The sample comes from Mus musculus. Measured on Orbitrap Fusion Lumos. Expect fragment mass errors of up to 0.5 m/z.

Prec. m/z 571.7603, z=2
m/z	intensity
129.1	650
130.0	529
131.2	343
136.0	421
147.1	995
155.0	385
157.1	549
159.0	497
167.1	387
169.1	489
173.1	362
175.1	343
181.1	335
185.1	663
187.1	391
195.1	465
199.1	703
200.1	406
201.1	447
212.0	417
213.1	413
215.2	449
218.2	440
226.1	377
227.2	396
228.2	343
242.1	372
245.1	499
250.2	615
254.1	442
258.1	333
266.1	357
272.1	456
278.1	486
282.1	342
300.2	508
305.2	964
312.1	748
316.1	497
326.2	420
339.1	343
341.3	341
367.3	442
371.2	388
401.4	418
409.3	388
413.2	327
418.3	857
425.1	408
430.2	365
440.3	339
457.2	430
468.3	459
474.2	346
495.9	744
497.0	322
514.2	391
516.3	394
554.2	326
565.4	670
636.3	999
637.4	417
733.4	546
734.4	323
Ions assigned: 147.1 [y1], 218.2 [y2], 305.2 [y3], 418.3 [y4], 565.4 [y5], 636.3 [y6], 733.4 [y7], 129.1 [y1-H2O], 312.1 [b3-H3PO4], 409.3 [b4-H3PO4], 215.2 [a2], 637.4 [y6 M+1], 734.4 [y7 M+1]
ID: [+42.0106]-AES[+79.9663]PAFLSAK
Estimated confidence: 99%
Modifications: acetylation on the N-terminus and phosphorylation on S3; Formula: C48H76N11O19P; Monoisotopic mass: 1141.5057 Da; Precursor mass error: +0.3 ppm; Explained intensity: 28%; Bond coverage: 7 of 9; From protein: Damage-control phosphatase ARMT1 (Armt1, A6H630); Organism: Mus musculus; Precursor neutral mass: 1141.506 Da